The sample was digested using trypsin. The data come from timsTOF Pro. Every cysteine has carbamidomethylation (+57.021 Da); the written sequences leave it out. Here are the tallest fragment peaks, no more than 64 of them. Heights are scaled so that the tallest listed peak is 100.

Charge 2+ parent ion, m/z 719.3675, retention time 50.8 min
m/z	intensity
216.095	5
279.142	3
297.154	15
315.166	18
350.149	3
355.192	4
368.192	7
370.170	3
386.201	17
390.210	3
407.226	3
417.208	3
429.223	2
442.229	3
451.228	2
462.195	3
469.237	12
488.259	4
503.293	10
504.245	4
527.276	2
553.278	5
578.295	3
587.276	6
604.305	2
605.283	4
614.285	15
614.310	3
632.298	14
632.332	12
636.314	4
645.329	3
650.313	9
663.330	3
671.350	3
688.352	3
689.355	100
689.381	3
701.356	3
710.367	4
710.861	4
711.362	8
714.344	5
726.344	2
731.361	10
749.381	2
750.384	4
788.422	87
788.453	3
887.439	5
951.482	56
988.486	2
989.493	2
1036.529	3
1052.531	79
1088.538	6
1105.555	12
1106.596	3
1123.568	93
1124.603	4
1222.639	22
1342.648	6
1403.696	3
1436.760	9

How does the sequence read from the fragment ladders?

Precursor record: m/z 719.3675 | charge 2+ | neutral mass 1436.720 Da.

Starting from water plus a proton (19.018), the y series reads from the C-terminus:
y? 390.210: +371.192 = residues left unassigned
y? 503.293: +113.083 = L/I
y? 632.332: +129.039 = E
y? 689.355: +57.023 = G
y? 788.422: +99.067 = V
y? 951.482: +163.060 = Y
y? 1052.531: +101.049 = T
y? 1123.568: +71.037 = A
y? 1222.639: +99.071 = V
Going from the last y ion to the whole peptide (MH+): 215.09 = possibly N + T, or Q + S (order not shown)

b-ion series, N-terminus onward, starting at 1.007 (a proton):
b2 216.095: +215.088 = possibly N + T, or Q + S (order not shown)
b3 315.166: +99.071 = V
b4 386.201: +71.035 = A
b6 650.313: +264.112 = possibly T + Y (order not shown)
b7 749.381: +99.068 = V

That gives [215.088]VATYVGEL[371.192]; these steps do not settle the rest. I and L are not distinguished.

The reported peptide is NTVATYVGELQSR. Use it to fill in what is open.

The gap of 215.088 is NT, calculated 215.091.
The gap of 371.192 is QSR, calculated 371.192.
Whole peptide: calculated 1436.726 Da, measured 1436.720.

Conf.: 99%
Ions assigned: {"689.355": "y6", "1123.568": "y10", "788.422": "y7", "1052.531": "y9", "951.482": "y8", "1222.639": "y11", "315.166": "b3", "386.201": "b4", "297.154": "b3-H2O", "632.298": "b6-H2O", "632.332": "y5", "469.237": "b5-H2O", "1105.555": "y10-H2O", "503.293": "y4", "731.361": "b7-H2O", "650.313": "b6", "368.192": "b4-H2O", "553.278": "y10-H2O²⁺", "216.095": "b2", "710.367": "precursor-H2O²⁺", "710.861": "precursor-NH3²⁺", "390.210": "y3", "671.350": "y6-H2O", "749.381": "b7"}